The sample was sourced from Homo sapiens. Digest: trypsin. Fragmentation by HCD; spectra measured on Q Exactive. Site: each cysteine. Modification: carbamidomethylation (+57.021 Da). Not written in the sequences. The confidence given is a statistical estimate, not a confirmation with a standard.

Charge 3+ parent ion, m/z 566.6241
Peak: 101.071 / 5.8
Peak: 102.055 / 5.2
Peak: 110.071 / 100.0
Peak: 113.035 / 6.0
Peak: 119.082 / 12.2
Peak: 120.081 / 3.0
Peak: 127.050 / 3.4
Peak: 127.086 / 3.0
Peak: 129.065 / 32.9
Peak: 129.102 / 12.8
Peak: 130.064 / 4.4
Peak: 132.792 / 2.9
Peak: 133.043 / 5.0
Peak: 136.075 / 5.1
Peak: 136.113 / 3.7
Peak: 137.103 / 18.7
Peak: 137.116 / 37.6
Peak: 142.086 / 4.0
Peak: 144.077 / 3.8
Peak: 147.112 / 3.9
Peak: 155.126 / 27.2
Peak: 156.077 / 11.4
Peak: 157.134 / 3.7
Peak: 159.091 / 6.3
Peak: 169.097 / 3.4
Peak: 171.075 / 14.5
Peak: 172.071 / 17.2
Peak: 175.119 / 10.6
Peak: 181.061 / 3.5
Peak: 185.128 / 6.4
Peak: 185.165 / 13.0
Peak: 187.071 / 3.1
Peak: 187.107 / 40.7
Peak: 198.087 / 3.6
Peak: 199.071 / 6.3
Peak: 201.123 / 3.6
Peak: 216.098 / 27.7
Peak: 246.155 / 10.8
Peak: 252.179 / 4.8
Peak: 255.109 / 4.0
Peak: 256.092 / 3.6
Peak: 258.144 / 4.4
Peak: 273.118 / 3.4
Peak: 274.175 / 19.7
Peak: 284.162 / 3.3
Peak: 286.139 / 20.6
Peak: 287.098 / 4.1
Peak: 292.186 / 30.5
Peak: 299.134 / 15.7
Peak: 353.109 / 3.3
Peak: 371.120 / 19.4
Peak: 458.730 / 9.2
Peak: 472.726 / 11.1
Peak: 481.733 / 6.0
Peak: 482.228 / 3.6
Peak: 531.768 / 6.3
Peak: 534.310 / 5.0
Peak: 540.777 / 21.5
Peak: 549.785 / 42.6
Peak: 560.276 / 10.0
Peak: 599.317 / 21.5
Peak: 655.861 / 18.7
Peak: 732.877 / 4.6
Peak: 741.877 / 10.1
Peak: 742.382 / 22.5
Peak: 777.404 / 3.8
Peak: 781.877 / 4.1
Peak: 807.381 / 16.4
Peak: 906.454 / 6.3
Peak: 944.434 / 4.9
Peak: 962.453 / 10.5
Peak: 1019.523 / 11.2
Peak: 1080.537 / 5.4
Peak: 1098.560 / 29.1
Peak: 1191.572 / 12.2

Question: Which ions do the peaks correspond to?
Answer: 155.126 y1; 292.186 y2; 534.310 y4; 1098.560 y9; 549.785 y9(2+); 599.317 y10(2+); 655.861 y11(2+); 741.877 y13(2+); 216.098 b2; 273.118 b3; 137.116 y1-H2O; 274.175 y2-H2O; 1080.537 y9-H2O; 540.777 y9-H2O(2+); 732.877 y13-H2O(2+); 198.087 b2-H2O; 199.071 b2-NH3; 255.109 b3-H2O; 256.092 b3-NH3; 371.120 b4-NH3; 144.077 NG-CO internal; 172.071 NG internal; 286.139 GDI internal; 287.098 NGD internal; 102.055 Imm-E; 110.071 Imm-H

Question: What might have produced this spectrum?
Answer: TNGDIVPER(+10.01)GDIEHK(+8.01), confident

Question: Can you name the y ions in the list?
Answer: y1, y2, y4, y9, y10, y11 and y13.

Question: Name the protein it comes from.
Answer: RNA exonuclease 4 (REXO4, Q9GZR2), residues 163 to 177.

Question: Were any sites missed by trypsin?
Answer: None present.